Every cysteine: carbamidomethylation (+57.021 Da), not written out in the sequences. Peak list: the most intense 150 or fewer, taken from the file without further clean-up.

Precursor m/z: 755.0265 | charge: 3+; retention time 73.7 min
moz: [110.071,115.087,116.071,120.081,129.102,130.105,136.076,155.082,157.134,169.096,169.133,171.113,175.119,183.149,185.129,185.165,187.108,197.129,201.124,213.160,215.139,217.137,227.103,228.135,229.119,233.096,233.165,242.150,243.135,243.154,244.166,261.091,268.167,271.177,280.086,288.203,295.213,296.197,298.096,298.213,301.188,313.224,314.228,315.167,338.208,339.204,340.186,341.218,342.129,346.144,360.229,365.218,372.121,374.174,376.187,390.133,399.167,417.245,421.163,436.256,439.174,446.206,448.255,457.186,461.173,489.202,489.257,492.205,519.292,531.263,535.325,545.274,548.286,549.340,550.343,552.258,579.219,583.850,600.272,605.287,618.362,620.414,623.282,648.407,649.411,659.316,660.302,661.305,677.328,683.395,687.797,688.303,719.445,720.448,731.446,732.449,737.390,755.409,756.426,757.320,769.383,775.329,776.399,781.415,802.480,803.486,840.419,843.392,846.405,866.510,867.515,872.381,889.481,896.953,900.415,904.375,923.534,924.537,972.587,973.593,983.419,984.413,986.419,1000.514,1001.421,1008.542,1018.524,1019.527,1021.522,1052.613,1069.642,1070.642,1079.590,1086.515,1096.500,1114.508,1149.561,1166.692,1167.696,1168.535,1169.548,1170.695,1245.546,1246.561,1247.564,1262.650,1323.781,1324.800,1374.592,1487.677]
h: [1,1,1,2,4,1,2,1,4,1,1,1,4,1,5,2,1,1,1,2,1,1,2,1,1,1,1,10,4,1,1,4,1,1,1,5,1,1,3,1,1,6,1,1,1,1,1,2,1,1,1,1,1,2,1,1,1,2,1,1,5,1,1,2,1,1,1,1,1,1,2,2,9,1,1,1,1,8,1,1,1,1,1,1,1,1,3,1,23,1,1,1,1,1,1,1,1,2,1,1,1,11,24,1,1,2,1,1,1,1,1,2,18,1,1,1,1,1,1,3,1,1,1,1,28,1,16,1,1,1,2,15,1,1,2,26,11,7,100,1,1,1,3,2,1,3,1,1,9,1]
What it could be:
* KADMVDDPELMELVEMEIR, confident
Calculated mass: 2262.0582 Da
Matched intensity: 50%
Bond coverage: 16 of 18
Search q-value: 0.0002
Measured neutral mass: 2262.058 Da
Order taken from the database: K1-D3
Explained peaks: 175.119 (y1), 185.165 (internal LV-CO), 201.124 (internal VE-CO), 213.160 (internal LV), 215.139 (internal EL-CO), 227.103 (internal PE), 229.119 (internal VE), 233.096 (internal ME-CO), 243.135 (internal EL), 261.091 (internal ME), 271.177 (y2-NH3), 288.203 (y2), 315.167 (b3), 340.186 (internal PEL), 342.129 (internal DPE), 346.144 (internal DMV), 372.121 (internal EME-H2O), 374.174 (internal ELM), 390.133 (internal EME), 417.245 (y3), 446.206 (b4), 461.173 (internal DMVD), 489.202 (internal VEME), 531.263 (y4-NH3), 545.274 (b5), 548.286 (y4), 600.272 (internal PELME), 623.282 (b11++), 659.316 (y5-H2O), 660.302 (b6), 661.305 (b6 isotope), 677.328 (y5), 687.797 (b12++), 757.320 (b7-H2O), 775.329 (b7), 776.399 (y6), 872.381 (b8), 889.481 (y7), 983.419 (b9-H2O), 1000.514 (y8-H2O), 1001.421 (b9), 1018.524 (y8), 1019.527 (y8 isotope), 1086.515 (a10), 1096.500 (b10-H2O), 1114.508 (b10), 1149.561 (y9), 1245.546 (b11), 1262.650 (y10), 1374.592 (b12), 1487.677 (b13)

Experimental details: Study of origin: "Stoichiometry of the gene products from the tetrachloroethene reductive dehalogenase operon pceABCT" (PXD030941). Cleavage enzyme: trypsin. The measurements were made on Orbitrap Exploris 480.